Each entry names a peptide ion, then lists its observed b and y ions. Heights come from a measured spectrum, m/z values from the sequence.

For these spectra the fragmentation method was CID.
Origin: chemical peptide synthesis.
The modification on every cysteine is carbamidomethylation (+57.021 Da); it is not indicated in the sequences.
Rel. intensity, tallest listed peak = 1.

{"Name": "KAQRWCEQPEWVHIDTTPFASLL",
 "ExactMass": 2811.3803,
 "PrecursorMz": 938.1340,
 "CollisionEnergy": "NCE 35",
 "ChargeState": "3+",
 "peak_mz": [328.198,332.218,403.255,480.229,484.299,544.259,550.324,647.376,657.306,657.359,670.378,748.424,750.346,750.398,799.880,814.920,830.409,849.472,863.446,868.410,924.952,927.475,959.452,964.499,982.465,1032.989,1072.012,1077.583,1083.513,1087.510,1184.563,1205.573,1214.642,1241.092,1243.102,1284.608,1313.606,1313.710,1342.650,1499.685,1499.789,1598.753,1725.885,1963.923],
 "abundance": [0.01,0.03,0.04,0.03,0.05,0.08,0.03,0.29,0.09,0.09,0.02,0.05,0.11,0.11,0.18,0.04,0.06,0.07,0.14,0.12,0.16,0.03,0.03,0.02,0.32,0.06,0.02,0.04,1.00,0.05,0.02,0.35,0.08,0.63,0.06,0.61,0.05,0.05,0.12,0.02,0.02,0.01,0.01,0.01],
 "label": ["b3","y3","y4","b7++","b4","b8++","y5","y6","b10++","y12++","b5","y7","b11++","y13++","b12++","y14++","b6","y8","y15++","b13++","b14++","y16++","b7","y9","b15++","b16++","y18++","y10","b17++","b8","b9","b19++","y11","b20++","y20++","b21++","b10","y12","y22++","b11","y13","b12","y15","b15"]}

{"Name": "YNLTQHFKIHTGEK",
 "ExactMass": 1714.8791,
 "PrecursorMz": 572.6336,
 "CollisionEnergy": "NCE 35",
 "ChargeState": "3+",
 "peak_mz": [167.092,276.155,278.114,286.145,333.177,342.687,379.185,391.198,406.735,434.225,452.719,480.269,492.245,516.767,548.799,571.283,612.828,620.304,641.838,663.352,684.367,692.362,719.894,757.363,776.915,785.394,812.462,904.431,959.531,1032.526,1096.590,1145.610,1282.669],
 "abundance": [0.01,0.01,0.18,0.01,0.01,0.01,0.01,0.03,0.02,0.02,0.01,0.08,0.01,0.02,0.07,0.01,0.05,0.01,0.03,0.35,0.05,0.01,1.00,0.03,0.40,0.10,0.01,0.01,0.01,0.01,0.01,0.01,0.01],
 "label": ["y3++","y2","b2","y5++","y3","y6++","b6++","b3","y7++","y4","b7++","y8++","b4","b8++","y9++","y5","y10++","b5","b10++","y11++","y6","b11++","y12++","b6","y13++","b13++","y7","b7","y8","b8","y9","b9","b10"]}

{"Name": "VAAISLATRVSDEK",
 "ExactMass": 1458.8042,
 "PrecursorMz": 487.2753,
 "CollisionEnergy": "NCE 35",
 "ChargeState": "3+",
 "peak_mz": [147.113,171.113,242.150,276.155,289.145,355.234,367.196,391.182,417.719,442.266,442.272,453.238,478.214,491.806,509.780,535.322,553.296,555.350,577.283,592.835,609.838,626.387,645.357,657.357,680.875,727.435,733.384,883.536,982.604,1069.636],
 "abundance": [0.01,0.07,0.03,0.05,0.01,0.03,0.01,0.01,0.01,0.03,0.03,0.02,0.02,0.01,0.02,0.01,0.16,0.01,0.01,0.03,0.12,0.01,1.00,0.01,0.19,0.01,0.01,0.01,0.01,0.01],
 "label": ["y1","b2","b3","y2","y5++","b4","y6++","y3","y7++","b5","b9++","y8++","y4","b10++","y9++","b11++","y10++","b6","y5","b12++","y11++","b7","y12++","b13++","y13++","b8","y6","b9","b10","b11"]}

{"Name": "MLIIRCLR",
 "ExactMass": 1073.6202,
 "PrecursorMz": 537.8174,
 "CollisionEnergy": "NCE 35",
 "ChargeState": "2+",
 "peak_mz": [175.119,245.132,288.203,302.671,314.204,358.216,359.213,394.219,415.755,448.234,471.300,472.297,604.335,627.401,717.419,787.432,830.503,900.516,943.587],
 "abundance": [0.43,1.00,0.17,0.04,0.06,0.49,0.16,0.03,0.36,0.66,0.05,0.24,0.11,0.43,0.22,0.29,0.13,0.77,0.01],
 "label": ["y1","b2","y2","y4++","b5++","b3","y5++","b6++","y6++","y3","b4","y7++","y4","b5","y5","b6","y6","b7","y7"]}

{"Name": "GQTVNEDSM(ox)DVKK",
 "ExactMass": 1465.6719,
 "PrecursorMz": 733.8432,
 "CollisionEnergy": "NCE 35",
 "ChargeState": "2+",
 "peak_mz": [275.208,287.135,362.189,374.276,386.203,419.702,484.224,489.303,500.246,541.245,590.779,629.289,636.339,641.303,660.790,705.332,723.371,744.316,831.348,838.398,967.440,978.383,1081.483,1093.410,1180.551,1192.479,1281.599,1320.574],
 "abundance": [0.10,0.11,0.01,0.17,0.04,0.01,0.01,0.10,0.03,0.11,0.24,0.07,0.05,0.82,0.04,0.04,0.56,0.09,0.01,0.41,0.28,0.02,1.00,0.16,0.28,0.15,0.26,0.10],
 "label": ["y2","b3","y6++","y3","b4","y7++","y8++","y4","b5","y9++","y10++","b6","y5","y11++","b12++","y12++","y6","b7","b8","y7","y8","b9","y9","b10","y10","b11","y11","b12"]}

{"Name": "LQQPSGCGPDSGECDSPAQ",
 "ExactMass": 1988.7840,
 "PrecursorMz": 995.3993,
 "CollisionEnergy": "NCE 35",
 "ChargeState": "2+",
 "peak_mz": [315.166,370.208,402.198,467.261,517.225,554.293,611.315,677.256,771.345,806.299,828.367,863.320,925.420,950.352,1040.447,1065.379,1127.479,1162.432,1184.500,1219.453,1313.543,1379.484,1436.505,1473.573,1523.537,1588.600,1620.590,1675.632,1748.649,1772.685,1843.722],
 "abundance": [0.19,0.26,0.10,0.01,0.04,0.10,0.05,0.23,0.39,0.07,0.15,0.30,0.01,0.21,0.23,0.01,0.35,0.18,0.07,0.54,0.42,0.12,0.40,0.10,0.02,0.29,0.74,1.00,0.01,0.01,0.24],
 "label": ["y3","b3","y4","b4","y5","b5","b6","y6","b7","y7","b8","y8","b9","y9","b10","y10","b11","y11","b12","y12","b13","y13","y14","b14","y15","b15","y16","b16","y17","b17","b18"]}

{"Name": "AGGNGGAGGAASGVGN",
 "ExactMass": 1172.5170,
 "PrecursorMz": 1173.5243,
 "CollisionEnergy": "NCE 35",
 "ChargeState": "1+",
 "peak_mz": [433.204,504.241,542.232,575.278,632.300,670.290,689.321,741.327,760.358,817.380,828.359,874.401,885.381,984.449,988.444,1041.471,1045.466,1102.487],
 "abundance": [0.03,0.03,0.01,0.02,0.09,0.16,0.40,0.19,0.10,0.11,0.24,0.21,0.08,1.00,0.09,0.41,0.26,0.05],
 "label": ["y5","y6","b8","y7","y8","b10","y9","b11","y10","y11","b12","y12","b13","b14","y13","b15","y14","y15"]}